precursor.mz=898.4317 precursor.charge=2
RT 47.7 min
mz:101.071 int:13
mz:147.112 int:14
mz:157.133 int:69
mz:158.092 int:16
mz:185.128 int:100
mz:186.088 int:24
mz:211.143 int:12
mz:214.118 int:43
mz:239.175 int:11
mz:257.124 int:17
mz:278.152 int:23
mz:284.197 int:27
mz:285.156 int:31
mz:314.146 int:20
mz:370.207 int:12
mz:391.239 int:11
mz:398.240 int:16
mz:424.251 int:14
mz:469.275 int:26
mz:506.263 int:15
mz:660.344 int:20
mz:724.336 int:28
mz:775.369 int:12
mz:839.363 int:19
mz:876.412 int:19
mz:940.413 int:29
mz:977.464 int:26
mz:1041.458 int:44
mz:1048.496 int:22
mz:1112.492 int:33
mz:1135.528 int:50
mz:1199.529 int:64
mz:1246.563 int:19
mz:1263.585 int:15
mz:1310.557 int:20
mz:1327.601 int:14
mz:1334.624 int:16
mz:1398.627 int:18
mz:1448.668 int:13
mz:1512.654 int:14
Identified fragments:
* 147.112 = y1 +K
* 278.152 = y2 +M
* 391.239 = y3 +I
* 506.263 = y4 +D
* 724.336 = y6 +AM[+15.9949]
* 839.363 = y7 +D
* 940.413 = y8 +T
* 1041.458 = y9 +T
* 1112.492 = y10 +A
* 1199.529 = y11 +S
* 1327.601 = y12 +Q
* 1398.627 = y13 +A
* 1512.654 = y14 +N
* 185.128 = b2 +AL
* 284.197 = b3 +V
* 398.240 = b4 +N
* 469.275 = b5 +A
* 775.369 = y7-CH4SO
* 876.412 = y8-CH4SO
* 977.464 = y9-CH4SO
* 1048.496 = y10-CH4SO
* 1135.528 = y11-CH4SO
* 1263.585 = y12-CH4SO
* 1310.557 = y12-NH3
* 1334.624 = y13-CH4SO
* 1448.668 = y14-CH4SO
* 157.133 = a2
* 158.092 = int NA-CO
* 186.088 = int NA
* 214.118 = int VN
* 285.156 = int VNA
* 314.146 = int NAQ
* 101.071 = imm Q
Leading candidate: ALVNAQSATTDAM[+15.9949]DIMK
Confidence in the match: very high
Formula: C73H126N20O28S2
Monoisotopic mass: 1794.8492 Da
Error: -0.2 ppm
Backbone bonds with an ion: 14 of 16
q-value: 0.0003
Observed mass: 1794.849 Da

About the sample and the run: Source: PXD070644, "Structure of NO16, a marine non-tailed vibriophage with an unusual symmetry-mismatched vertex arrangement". The study covers Vibrio anguillarum and Elsinorevirus NO16. Sample conditions: strain: NO16; material: purified virions; extract: S-Trap trypsin digestion; genome: MH730557. The digestion used trypsin. Recorded with HCD fragmentation (instrument: Orbitrap Exploris 240).